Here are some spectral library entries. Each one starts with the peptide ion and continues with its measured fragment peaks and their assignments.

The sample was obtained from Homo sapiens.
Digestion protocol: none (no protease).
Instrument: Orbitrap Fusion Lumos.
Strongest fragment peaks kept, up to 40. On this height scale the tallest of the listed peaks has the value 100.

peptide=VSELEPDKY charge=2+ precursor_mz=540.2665
102.055;7 E immonium
116.071;21
120.081;28
129.103;30
136.076;23 Y immonium
159.113;12 a2
169.098;5 b2-H2O
178.154;7
182.082;9 y1
187.108;16 b2
217.083;6 int(SE)
223.108;5
298.141;16 b3-H2O
304.130;7
310.177;10 y2
316.151;8 b3
341.183;24 int(PDK)
453.744;7
475.264;11
485.261;6
522.257;73 y4
532.285;53
633.290;23 y5-H2O
645.371;10
651.301;19 y5
702.392;29
714.359;10
759.413;66
764.385;33 y6
829.387;20
832.387;5
836.453;8
875.418;11 y7-H2O
893.428;48 y7
906.482;22
916.419;18
962.449;9 y8-H2O
980.460;100 y8
1007.487;10
1061.514;7
Probability: 99%

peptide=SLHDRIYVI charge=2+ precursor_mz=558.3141
110.072;5 H immonium
129.103;2
132.102;5 y1
136.076;6 Y immonium
173.129;15 a2
201.124;4 b2
231.171;6 y2
235.145;2 int(YV-CO)
263.140;2 int(YV)
320.173;2 b3-H2O
338.184;4 b3
360.220;2
458.721;3
609.312;8 b5
657.351;2
663.421;4 y5
685.344;10
694.402;8 a6
719.433;2
722.397;29 b6
742.391;2
756.417;5
778.449;22 y6
784.413;17
798.427;2
802.423;2
804.302;3
857.466;22 a7
871.435;3
885.460;99 b7
897.497;4 y7-H2O
915.507;100 y7
916.433;5
956.534;15 a8
984.529;62 b8
1002.539;3
1028.589;4 y8
1062.576;3
1097.613;3
1115.624;48 prec
Probability: 99%